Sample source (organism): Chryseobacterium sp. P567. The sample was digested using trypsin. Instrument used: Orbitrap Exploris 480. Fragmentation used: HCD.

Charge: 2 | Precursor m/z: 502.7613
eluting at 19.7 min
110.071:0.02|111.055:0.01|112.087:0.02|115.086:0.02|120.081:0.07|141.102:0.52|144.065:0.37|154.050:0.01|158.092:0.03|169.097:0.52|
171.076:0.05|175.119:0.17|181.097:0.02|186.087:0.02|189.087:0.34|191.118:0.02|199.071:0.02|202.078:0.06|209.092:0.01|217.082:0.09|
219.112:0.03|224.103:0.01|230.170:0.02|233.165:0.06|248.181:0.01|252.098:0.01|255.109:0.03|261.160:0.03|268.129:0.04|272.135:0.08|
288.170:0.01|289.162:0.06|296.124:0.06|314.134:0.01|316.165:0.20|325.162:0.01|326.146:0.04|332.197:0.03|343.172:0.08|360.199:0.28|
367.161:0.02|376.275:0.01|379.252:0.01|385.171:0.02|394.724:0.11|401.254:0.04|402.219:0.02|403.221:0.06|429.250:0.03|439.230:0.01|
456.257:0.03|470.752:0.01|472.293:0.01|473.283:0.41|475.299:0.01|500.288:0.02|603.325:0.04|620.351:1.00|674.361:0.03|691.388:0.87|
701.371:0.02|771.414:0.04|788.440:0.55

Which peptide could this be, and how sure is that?
DTPAFIANR
Conf.: 99%

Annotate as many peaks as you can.
620.35 y(5), 691.39 y(6), 788.44 y(7), 169.10 int(PA), 141.10 int(PA-CO), 473.28 y(4), 189.09 a(2), 360.20 y(3), 316.17 int(PAF), 175.12 y(1), 394.72 y(7)(2+), 217.08 b(2), 272.14 y(2)-NH3, 343.17 y(3)-NH3, 120.08 Imm-F, 296.12 b(3)-H2O, 233.17 int(FI-CO), 289.16 y(2), 603.33 y(5)-NH3, 771.41 y(7)-NH3, 158.09 y(1)-NH3, 332.20 int(AFI), 429.25 int(PAFI), 261.16 int(FI), 456.26 y(4)-NH3, 219.11 int(AF), 674.36 y(6)-NH3, 199.07 b(2)-H2O, 191.12 int(AF-CO), 186.09 int(AN), 112.09 Imm-R-NH3, 500.29 int(PAFIA), 385.17 b(4), 367.16 b(4)-H2O, 314.13 b(3)